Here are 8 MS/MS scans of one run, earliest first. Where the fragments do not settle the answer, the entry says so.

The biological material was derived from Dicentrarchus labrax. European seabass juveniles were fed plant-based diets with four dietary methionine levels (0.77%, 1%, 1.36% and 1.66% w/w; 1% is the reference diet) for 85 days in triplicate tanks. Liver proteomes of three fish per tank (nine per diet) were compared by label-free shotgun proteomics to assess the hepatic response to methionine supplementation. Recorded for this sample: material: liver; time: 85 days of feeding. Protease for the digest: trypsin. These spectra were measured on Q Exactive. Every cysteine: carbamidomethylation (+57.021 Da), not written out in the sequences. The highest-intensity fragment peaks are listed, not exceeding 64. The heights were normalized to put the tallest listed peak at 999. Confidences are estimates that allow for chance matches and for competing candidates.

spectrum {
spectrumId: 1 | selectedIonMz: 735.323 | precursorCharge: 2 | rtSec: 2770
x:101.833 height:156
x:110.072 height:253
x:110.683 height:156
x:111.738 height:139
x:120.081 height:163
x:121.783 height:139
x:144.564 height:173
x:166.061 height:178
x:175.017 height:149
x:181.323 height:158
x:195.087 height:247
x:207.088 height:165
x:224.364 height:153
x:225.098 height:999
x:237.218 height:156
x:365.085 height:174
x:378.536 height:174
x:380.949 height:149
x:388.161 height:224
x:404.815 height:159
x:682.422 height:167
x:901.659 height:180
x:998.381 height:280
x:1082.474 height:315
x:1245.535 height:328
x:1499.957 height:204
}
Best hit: SHYANMWNQYR
Certainty: 60%
Fragment matches:
imm(H)	110.072
b2-H2O	207.088
b2	225.098
b3	388.161
y8	1082.474
y9	1245.535

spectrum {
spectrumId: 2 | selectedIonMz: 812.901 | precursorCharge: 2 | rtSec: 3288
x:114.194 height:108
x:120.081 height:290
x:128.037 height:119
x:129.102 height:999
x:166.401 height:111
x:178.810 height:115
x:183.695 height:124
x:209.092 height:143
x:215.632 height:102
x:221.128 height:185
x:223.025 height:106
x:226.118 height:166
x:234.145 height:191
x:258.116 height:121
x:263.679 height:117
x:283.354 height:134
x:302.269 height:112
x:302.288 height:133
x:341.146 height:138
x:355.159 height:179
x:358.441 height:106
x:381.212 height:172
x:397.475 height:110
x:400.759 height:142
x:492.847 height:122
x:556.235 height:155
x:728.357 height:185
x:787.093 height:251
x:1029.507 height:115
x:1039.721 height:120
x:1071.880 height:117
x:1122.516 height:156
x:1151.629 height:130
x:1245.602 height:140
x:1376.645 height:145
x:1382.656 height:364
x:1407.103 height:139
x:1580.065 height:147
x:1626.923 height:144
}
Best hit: KNPEQSVNFAEFSK
Certainty: 90%
Matched intensity: 40% | Protein: High mobility group protein B2 (hmgb2b, A0A8P4K544)
Fragment matches:
imm(F)	120.081
y1-H2O	129.102
b2-NH3	226.118
y2	234.145
internal NPE	341.146
internal PEQ	355.159
y3	381.212
y6	728.357
y12	1382.656

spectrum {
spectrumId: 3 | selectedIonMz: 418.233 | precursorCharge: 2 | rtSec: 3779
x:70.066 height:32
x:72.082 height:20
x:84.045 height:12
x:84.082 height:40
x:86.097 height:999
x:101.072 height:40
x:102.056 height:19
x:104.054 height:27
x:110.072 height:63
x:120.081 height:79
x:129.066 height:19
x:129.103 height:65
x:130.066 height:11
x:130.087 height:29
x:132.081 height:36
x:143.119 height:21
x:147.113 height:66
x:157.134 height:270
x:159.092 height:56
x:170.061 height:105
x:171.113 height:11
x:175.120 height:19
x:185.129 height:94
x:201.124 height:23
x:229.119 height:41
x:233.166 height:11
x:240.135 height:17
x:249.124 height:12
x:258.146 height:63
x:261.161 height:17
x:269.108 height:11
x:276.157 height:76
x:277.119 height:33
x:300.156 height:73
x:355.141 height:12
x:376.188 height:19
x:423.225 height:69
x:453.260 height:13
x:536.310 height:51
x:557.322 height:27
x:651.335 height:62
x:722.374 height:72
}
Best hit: LADLFEK
Certainty: 99%
Matched intensity: 81%
Fragment matches:
imm(E-H2O)	84.045
imm(K-NH3)	84.082
imm(L/I)	86.097
imm(E)	102.056
imm(F)	120.081
y1-H2O	129.103
y1-NH3	130.087
y1	147.113
a2	157.134
b2	185.129
internal DL-CO	201.124
internal DL	229.119
internal LF-CO	233.166
internal FE-CO	249.124
y2-H2O	258.146
internal LF	261.161
y2	276.157
internal FE	277.119
b3	300.156
internal DLF	376.188
y3	423.225
y4	536.310
y5	651.335
y6	722.374

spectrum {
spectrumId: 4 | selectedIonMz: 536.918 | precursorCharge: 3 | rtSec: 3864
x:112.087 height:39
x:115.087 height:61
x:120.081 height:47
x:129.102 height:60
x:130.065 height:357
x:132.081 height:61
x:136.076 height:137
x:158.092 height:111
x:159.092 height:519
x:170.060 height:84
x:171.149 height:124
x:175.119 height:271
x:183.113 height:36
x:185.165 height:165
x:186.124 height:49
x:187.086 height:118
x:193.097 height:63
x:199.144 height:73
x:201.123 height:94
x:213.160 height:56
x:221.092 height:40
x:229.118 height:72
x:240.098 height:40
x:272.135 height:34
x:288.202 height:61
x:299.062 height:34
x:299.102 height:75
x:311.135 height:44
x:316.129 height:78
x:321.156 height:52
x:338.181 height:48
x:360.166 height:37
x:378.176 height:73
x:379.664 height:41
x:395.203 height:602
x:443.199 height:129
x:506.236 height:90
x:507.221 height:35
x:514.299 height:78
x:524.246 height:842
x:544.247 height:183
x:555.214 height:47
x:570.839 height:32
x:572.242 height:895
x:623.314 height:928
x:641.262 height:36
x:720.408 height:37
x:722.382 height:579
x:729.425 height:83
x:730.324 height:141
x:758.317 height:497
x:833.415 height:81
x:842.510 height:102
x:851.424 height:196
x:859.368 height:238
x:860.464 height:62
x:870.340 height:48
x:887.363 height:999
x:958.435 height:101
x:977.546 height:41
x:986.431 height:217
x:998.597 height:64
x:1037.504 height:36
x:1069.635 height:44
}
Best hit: RDNGEWEVVEGYR
Certainty: 99%
Matched intensity: 82% | Protein: glutamate dehydrogenase [NAD(P)(+)] (glud1b, A0A8C4IDJ8)
Fragment matches:
imm(R-NH3)	112.087
imm(Y)	136.076
y1-NH3	158.092
imm(W)	159.092
internal VV-CO	171.149
y1	175.119
internal GY-CO	193.097
internal VV	199.144
internal EV-CO	201.123
internal GY	221.092
internal EV	229.118
b2	272.135
internal EW	316.129
y2-NH3	321.156
y2	338.181
y3-NH3	378.176
b6(2+)	379.664
y3	395.203
b4	443.199
y4-H2O	506.236
y4-NH3	507.221
y4	524.246
a5	544.247
b5-NH3	555.214
b5	572.242
y5	623.314
y6	722.382
a6	730.324
b6	758.317
y7-H2O	833.415
y7	851.424
a7	859.368
b7-NH3	870.340
b7	887.363
a8	958.435
b8	986.431
y8	1037.504

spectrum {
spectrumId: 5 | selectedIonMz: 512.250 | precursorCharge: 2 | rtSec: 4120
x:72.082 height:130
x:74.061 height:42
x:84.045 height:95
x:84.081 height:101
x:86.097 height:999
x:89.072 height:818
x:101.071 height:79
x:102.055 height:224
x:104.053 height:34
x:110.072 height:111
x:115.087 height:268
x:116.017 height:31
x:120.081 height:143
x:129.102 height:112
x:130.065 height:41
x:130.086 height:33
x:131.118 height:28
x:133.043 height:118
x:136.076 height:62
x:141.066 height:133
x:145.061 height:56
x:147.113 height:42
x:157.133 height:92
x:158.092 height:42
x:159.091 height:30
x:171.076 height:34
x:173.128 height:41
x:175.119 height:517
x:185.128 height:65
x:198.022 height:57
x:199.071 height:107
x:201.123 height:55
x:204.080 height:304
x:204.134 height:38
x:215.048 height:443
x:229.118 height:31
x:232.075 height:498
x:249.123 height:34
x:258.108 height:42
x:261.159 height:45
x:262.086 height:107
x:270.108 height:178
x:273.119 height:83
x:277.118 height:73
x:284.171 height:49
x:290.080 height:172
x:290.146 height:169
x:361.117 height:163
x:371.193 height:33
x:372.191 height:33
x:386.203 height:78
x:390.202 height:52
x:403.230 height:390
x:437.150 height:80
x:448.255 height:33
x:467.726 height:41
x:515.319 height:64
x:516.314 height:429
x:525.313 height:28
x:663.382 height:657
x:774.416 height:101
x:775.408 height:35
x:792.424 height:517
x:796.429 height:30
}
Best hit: ACEFLLDR
Certainty: 99%
Matched intensity: 64% | Protein: Terpene cyclase/mutase family member (lss, A0A8C4I6W1)
Fragment matches:
imm(E-H2O)	84.045
imm(L/I)	86.097
imm(E)	102.055
imm(F)	120.081
imm(C(cam))	133.043
y1-NH3	158.092
y1	175.119
internal LD-CO	201.123
a2	204.080
internal LD	229.118
b2	232.075
internal EF-CO	249.123
internal FL	261.159
internal CE-CO	262.086
y2-NH3	273.119
internal EF	277.118
internal CE	290.080
y2	290.146
b3	361.117
internal EFL-H2O	372.191
y3-NH3	386.203
internal EFL	390.202
y3	403.230
internal CEF	437.150
y7-H2O(2+)	467.726
y4	516.314
y5	663.382
y6-H2O	774.416
y6	792.424

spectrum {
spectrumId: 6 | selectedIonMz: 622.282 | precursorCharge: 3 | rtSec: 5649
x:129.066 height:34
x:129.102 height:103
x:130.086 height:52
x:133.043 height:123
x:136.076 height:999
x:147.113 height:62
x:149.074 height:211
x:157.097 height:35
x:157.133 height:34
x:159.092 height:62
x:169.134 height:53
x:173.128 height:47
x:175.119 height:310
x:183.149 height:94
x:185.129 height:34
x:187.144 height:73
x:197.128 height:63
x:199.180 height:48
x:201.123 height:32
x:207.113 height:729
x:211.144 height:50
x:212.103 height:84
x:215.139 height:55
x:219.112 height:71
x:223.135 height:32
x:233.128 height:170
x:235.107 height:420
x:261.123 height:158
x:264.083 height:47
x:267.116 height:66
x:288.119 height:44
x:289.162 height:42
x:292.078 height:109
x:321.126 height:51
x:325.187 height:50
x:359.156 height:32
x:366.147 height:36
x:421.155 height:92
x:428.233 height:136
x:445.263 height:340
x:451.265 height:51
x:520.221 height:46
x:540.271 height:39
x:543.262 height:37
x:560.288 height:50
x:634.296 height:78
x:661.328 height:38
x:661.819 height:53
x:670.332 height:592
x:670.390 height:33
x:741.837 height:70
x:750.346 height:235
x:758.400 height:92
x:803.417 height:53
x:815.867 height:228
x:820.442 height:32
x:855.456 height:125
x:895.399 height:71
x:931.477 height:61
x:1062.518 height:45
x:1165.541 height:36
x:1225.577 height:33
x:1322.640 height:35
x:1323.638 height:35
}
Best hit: AYMCPYMQFIDGGRR
Certainty: 99%
Matched intensity: 72% | Protein: SEC24 homolog D, COPII coat complex component (sec24d, A0A8C4I6M0)
Fragment matches:
imm(C(cam))	133.043
imm(Y)	136.076
y1	175.119
a2	207.113
y4(2+)	223.135
internal PY-CO	233.128
b2	235.107
internal PY	261.123
internal MC-CO	264.083
internal MC	292.078
b3	366.147
internal CPY	421.155
y4-NH3	428.233
y4	445.263
internal PYMQ	520.221
y9(2+)	540.271
y5-NH3	543.262
y5	560.288
y11-H2O(2+)	661.328
y11-NH3(2+)	661.819
y11(2+)	670.332
y12-NH3(2+)	741.837
y12(2+)	750.346
y7-NH3	803.417
y13(2+)	815.867
y7	820.442
y8-NH3	931.477
y9-NH3	1062.518
y10-NH3	1225.577
y11-NH3	1322.640
y11-NH3 iso1	1323.638

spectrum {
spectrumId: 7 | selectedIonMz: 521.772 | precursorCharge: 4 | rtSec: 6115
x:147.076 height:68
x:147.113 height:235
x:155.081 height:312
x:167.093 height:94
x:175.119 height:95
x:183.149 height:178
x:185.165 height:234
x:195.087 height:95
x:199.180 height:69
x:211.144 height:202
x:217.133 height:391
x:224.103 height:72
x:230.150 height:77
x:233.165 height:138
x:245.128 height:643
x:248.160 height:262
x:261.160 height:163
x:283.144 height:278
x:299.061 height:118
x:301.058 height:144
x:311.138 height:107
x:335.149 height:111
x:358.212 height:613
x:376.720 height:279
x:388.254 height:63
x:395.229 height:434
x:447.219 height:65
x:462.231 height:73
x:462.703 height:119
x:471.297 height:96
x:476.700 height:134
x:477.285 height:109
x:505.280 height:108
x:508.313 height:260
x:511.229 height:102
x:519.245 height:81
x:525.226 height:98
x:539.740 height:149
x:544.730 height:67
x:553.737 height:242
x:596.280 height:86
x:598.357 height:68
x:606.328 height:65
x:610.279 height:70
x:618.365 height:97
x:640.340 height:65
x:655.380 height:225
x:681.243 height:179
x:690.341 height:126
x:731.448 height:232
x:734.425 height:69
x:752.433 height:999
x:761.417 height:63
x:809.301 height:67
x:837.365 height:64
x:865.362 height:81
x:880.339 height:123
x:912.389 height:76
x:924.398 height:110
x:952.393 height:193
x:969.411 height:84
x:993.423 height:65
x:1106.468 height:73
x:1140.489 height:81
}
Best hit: GPSSESMHVGHLIPFIFTK
Certainty: 99%
Matched intensity: 46% | Protein: Tryptophan--tRNA ligase, cytoplasmic (wars1, A0A8C4DBT9)
Fragment matches:
y1	147.113
b2	155.081
b3-H2O	224.103
y2-H2O	230.150
y2	248.160
b4-H2O	311.138
internal IPF	358.212
y6(2+)	376.720
y3	395.229
internal LIPF	471.297
internal PFIF	505.280
y4	508.313
b11-H2O(2+)	544.730
b11(2+)	553.737
internal PFIFT	606.328
b12(2+)	610.279
y5	655.380
y6-H2O	734.425
y6	752.433
y13-H2O(2+)	761.417
b9	912.389
b10	969.411
b11	1106.468

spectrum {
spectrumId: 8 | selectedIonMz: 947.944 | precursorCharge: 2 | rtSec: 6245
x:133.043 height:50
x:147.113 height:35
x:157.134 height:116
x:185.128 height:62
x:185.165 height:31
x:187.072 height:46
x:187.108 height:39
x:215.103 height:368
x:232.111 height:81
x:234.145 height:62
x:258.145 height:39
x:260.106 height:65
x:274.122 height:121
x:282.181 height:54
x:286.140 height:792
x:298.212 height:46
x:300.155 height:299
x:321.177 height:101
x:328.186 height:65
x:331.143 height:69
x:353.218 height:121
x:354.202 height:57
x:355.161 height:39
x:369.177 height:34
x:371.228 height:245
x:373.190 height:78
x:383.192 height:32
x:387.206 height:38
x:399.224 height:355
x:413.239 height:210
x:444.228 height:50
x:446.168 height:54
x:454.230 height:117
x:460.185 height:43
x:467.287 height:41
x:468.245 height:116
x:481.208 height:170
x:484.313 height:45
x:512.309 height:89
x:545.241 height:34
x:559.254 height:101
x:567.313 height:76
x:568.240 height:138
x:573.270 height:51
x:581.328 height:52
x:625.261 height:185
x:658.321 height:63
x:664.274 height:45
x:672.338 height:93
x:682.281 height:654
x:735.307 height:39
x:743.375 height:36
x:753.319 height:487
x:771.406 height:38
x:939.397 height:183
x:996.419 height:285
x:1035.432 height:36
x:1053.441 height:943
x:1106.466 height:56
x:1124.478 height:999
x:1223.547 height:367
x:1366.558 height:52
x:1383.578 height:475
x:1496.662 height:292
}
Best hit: VDAILCVAGGWAGGSCSSK
Certainty: 99%
Matched intensity: 88% | Protein: Dihydropteridine reductase (A0A8C4FEM5)
Fragment matches:
imm(C(cam))	133.043
y1	147.113
internal AI-CO	157.134
internal AI	185.128
internal DA	187.072
a2	187.108
b2	215.103
internal CV-CO	232.111
y2	234.145
a3	258.145
internal CV	260.106
internal LC	274.122
b3	286.140
internal AIL	298.212
internal DAI	300.155
y3	321.177
internal CVA	331.143
a4	371.228
internal LCV	373.190
internal ILC	387.206
b4	399.224
internal DAIL	413.239
internal LCVA	444.228
y4	481.208
a5	484.313
b5	512.309
y5	568.240
y6	625.261
y7-H2O	664.274
b6	672.338
y7	682.281
y8-H2O	735.307
y8	753.319
b7	771.406
y9	939.397
y10	996.419
y11-H2O	1035.432
y11	1053.441
y12-H2O	1106.466
y12	1124.478
y13	1223.547
y14-NH3	1366.558
y14	1383.578
y15	1496.662